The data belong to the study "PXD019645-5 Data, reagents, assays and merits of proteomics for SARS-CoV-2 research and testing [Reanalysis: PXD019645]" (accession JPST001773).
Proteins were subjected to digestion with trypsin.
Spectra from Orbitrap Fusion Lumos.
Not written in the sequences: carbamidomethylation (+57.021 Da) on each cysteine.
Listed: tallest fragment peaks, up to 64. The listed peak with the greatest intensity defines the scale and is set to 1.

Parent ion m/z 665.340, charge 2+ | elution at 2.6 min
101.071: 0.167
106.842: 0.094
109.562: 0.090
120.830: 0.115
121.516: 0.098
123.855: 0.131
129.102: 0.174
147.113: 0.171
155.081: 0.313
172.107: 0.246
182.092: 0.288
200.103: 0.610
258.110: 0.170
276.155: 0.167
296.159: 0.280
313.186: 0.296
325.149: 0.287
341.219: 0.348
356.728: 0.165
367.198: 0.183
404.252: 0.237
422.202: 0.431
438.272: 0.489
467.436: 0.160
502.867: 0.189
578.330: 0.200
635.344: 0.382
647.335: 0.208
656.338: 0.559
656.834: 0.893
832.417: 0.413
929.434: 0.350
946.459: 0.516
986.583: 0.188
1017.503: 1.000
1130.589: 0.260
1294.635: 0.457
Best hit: QALANANQDKEK
Probability correct: 99%
Calculated mass: 1328.6684 Da | Backbone bonds with an ion: 8 of 11 | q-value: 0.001 | Residues the ladder does not order: Q1-A2, A6-N7, Q8-D9
Interpreted peaks:
- y1, 147.113
- y2, 276.155
- y3, 404.252
- y5, 647.335
- y7, 832.417
- y8, 946.459
- y9, 1017.503
- y10, 1130.589
- b2, 200.103
- b3, 313.186
- y1-H2O, 129.102
- y8-NH3, 929.434
- b2-H2O, 182.092
- b3-NH3, 296.159
- b4-NH3, 367.198
- a1, 101.071
- a2, 172.107
- precursor-H2O 2+, 656.338
- precursor-NH3 2+, 656.834